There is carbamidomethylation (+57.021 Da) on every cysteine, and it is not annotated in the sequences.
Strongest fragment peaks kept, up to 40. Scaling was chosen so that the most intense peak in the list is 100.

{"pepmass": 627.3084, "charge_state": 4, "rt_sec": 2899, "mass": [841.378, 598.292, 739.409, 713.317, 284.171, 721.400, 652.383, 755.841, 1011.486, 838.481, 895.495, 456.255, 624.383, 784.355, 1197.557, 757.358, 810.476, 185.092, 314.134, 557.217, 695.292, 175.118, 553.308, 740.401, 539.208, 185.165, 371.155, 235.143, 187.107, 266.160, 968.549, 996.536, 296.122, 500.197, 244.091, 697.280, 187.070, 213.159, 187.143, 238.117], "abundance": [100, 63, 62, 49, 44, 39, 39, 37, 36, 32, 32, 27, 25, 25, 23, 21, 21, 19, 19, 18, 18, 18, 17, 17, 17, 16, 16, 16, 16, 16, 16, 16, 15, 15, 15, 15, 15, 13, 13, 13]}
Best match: GIREPVSVGTPSEGEGLGADGQEHK
Confidence: 0.99
Matched intensity: 83% | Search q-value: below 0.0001 | Protein match: SURP and G-patch domain-containing protein 2 (SUGP2, Q8IX01) | Taxon: Homo sapiens
Annotated peaks: 185.092 is int. PS; 187.070 is int. EG; 187.107 is int. VS; 244.091 is int. GEG; 266.160 is y2-18; 284.171 is y2; 296.122 is int. PSE-18; 314.134 is int. PSE; 371.155 is int. PSEG; 456.255 is b4; 500.197 is int. PSEGE; 553.308 is b5; 557.217 is int. PSEGEG; 598.292 is y5; 624.383 is a6; 652.383 is b6; 713.317 is y6; 721.400 is b7-18; 739.409 is b7; 755.841 is y15^2+; 784.355 is y7; 810.476 is a8; 838.481 is b8; 841.378 is y8; 895.495 is b9; 968.549 is a10; 996.536 is b10; 1011.486 is y10; 1197.557 is y12

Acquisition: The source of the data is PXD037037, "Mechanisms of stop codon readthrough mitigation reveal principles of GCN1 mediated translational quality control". Organisms in this study: Caenorhabditis elegans and Homo sapiens. The digestion used trypsin. Spectra from Q Exactive HF, fragmentation method HCD.